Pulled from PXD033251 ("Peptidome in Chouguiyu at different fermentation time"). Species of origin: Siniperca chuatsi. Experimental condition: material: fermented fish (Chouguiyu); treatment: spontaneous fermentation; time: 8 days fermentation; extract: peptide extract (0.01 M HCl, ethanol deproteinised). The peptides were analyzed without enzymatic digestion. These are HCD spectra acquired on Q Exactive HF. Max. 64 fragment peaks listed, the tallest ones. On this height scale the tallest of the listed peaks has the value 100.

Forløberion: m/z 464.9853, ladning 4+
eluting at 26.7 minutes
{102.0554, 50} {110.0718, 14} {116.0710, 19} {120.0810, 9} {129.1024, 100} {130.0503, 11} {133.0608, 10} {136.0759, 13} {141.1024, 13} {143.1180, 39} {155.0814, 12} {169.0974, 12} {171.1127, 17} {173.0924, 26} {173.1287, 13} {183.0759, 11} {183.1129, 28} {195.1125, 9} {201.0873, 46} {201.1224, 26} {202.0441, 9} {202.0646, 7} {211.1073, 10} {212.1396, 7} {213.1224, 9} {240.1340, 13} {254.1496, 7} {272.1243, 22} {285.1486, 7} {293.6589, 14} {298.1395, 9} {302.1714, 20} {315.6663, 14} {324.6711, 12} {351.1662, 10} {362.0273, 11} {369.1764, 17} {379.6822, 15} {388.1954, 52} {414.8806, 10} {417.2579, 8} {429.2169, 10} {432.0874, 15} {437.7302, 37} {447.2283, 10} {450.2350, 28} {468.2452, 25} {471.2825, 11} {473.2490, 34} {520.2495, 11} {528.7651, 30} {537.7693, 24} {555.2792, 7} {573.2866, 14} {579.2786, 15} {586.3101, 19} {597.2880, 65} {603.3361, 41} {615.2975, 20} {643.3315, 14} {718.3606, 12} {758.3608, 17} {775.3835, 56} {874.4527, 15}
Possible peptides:
* EVKEEPAEAVGDWRKN | near certain, 99%
Elemental formula: C80H125N23O28
Theoretical neutral mass: 1855.9064 Da
Intensity explained: 66%
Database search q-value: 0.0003
From protein: Troponin I (B9VJM2)
Protein positions: 142-157
Explained peaks: 102.0554 a1, 133.0608 y1, 141.1024 int. PA-CO, 143.1180 int. AV-CO, 169.0974 int. PA, 171.1127 int. AV, 173.0924 int. AE-CO, 183.0759 int. AE-H2O, 201.0873 int. AE, 201.1224 a2, 211.1073 b2-H2O, 272.1243 int. AEA, 293.6589 y4-NH3++, 298.1395 int. EPA, 302.1714 y4++, 369.1764 int. PAEA, 379.6822 y6-NH3++, 388.1954 y6++, 414.8806 y11+++, 417.2579 y3, 429.2169 y7-NH3++, 437.7302 y7++, 468.2452 b4-H2O, 471.2825 int. WRK, 473.2490 y8++, 528.7651 y9-H2O++, 537.7693 y9++, 573.2866 y10++, 586.3101 y4-NH3, 597.2880 b5-H2O, 603.3361 y4, 615.2975 b5, 718.3606 y5, 758.3608 y6-NH3, 775.3835 y6, 874.4527 y7